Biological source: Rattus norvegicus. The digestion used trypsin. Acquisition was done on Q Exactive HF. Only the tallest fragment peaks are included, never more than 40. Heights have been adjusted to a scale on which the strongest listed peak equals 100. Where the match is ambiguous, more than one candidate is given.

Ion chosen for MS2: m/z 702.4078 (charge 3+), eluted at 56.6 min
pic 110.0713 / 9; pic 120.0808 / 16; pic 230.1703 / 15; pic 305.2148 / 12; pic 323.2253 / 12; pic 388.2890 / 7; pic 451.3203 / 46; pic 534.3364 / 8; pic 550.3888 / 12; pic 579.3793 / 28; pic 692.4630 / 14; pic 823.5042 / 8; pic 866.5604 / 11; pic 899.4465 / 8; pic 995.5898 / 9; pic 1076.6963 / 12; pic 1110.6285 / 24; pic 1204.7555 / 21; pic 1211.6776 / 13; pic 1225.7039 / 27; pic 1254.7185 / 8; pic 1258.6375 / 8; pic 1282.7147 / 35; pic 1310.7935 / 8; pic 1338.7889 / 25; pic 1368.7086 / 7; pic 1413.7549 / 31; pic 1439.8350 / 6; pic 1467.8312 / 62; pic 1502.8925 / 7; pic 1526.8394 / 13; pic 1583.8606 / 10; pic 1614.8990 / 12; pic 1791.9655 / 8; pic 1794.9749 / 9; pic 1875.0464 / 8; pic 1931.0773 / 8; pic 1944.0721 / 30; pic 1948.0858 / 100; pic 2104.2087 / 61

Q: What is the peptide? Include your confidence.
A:
  (tmtpro)-K(tmtpro)EEDTAMLGAK(tmtpro) [very high]

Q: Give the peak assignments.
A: y1 451.3203, y3 579.3793, y4 692.4630, y5 823.5042, y10 1368.7086, b2 866.5604, b4 1110.6285, b5 1211.6776, b6 1282.7147, b7 1413.7549, b8 1526.8394, b9 1583.8606, a6 1254.7185, cleaved tag 305.2148

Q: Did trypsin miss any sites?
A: Number missed: 1, directly after K1.

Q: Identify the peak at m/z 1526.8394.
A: Identity of m/z 1526.8394: b8 - the first 8 residues (KEEDTAML), charge 1+.

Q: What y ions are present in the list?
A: y1, y3, y4, y5 and y10.

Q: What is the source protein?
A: Ciliary rootlet coiled-coil, rootletin family member 2 (Crocc2, A0A8I6ABS7), residues 1586 to 1596; number of other genes with the same peptide: 1.